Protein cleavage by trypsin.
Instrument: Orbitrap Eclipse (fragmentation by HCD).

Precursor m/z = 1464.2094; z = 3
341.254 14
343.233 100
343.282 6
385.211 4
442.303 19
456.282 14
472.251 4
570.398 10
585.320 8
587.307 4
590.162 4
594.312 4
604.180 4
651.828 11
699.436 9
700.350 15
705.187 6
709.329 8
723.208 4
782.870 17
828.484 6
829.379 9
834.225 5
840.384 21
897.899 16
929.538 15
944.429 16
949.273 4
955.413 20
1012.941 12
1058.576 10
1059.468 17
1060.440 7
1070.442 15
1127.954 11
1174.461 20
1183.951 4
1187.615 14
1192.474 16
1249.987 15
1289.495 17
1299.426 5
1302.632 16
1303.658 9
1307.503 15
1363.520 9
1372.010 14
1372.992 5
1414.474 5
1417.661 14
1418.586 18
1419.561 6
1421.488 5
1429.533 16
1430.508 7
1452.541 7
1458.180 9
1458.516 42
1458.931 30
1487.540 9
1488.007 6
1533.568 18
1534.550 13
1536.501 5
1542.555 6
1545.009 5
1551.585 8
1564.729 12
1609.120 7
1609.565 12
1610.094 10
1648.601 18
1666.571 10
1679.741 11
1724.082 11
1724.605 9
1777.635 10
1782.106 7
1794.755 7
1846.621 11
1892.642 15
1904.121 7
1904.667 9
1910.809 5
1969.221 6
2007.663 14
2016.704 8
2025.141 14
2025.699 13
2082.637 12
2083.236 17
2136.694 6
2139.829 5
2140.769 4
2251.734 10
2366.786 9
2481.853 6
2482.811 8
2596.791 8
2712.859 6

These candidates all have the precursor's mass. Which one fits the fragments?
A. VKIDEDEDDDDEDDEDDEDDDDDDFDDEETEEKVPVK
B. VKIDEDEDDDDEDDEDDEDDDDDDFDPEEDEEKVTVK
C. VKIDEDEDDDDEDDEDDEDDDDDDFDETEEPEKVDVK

Chosen: A (VKIDEDEDDDDEDDEDDEDDDDDDFDDEETEEKVPVK). Looking at matched b and y ions, we get 51 for A, 40 for B and 42 for C.

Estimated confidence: almost certain, 99%
Marked peaks: b_3 = 341.254 | y_3 = 343.233 | y_4 = 442.303 | b_4 = 456.282 | y_5 = 570.398 | b_5 = 585.320 | y_10^2+ = 594.312 | y_11^2+ = 651.828 | y_6 = 699.436 | b_6 = 700.350 | y_12^2+ = 709.329 | y_13^2+ = 782.870 | y_7 = 828.484 | b_7 = 829.379 | y_14^2+ = 840.384 | y_15^2+ = 897.899 | y_8 = 929.538 | b_8 = 944.429 | y_16^2+ = 955.413 | y_17^2+ = 1012.941 | y_9 = 1058.576 | b_9 = 1059.468 | y_18^2+ = 1070.442 | y_19^2+ = 1127.954 | b_10 = 1174.461 | y_20-NH3^2+ = 1183.951 | y_10 = 1187.615 | y_20^2+ = 1192.474 | y_21^2+ = 1249.987 | b_11 = 1289.495 | y_11 = 1302.632 | y_22^2+ = 1307.503 | y_23-NH3^2+ = 1363.520 | y_23^2+ = 1372.010 | y_12 = 1417.661 | y_24^2+ = 1429.533 | prec-NH3^3+ = 1458.516 | b_13 = 1533.568 | b_26-NH3^2+ = 1536.501 | y_26-H2O^2+ = 1542.555 | b_26^2+ = 1545.009 | y_26^2+ = 1551.585 | y_13 = 1564.729 | b_14 = 1648.601 | y_28^2+ = 1666.571 | y_14 = 1679.741 | y_29^2+ = 1724.082 | b_15 = 1777.635 | b_30^2+ = 1782.106 | b_31^2+ = 1846.621 | b_16 = 1892.642 | b_17 = 2007.663 | y_34-H2O^2+ = 2016.704 | y_34^2+ = 2025.699 | b_19 = 2251.734 | b_20 = 2366.786 | b_21 = 2481.853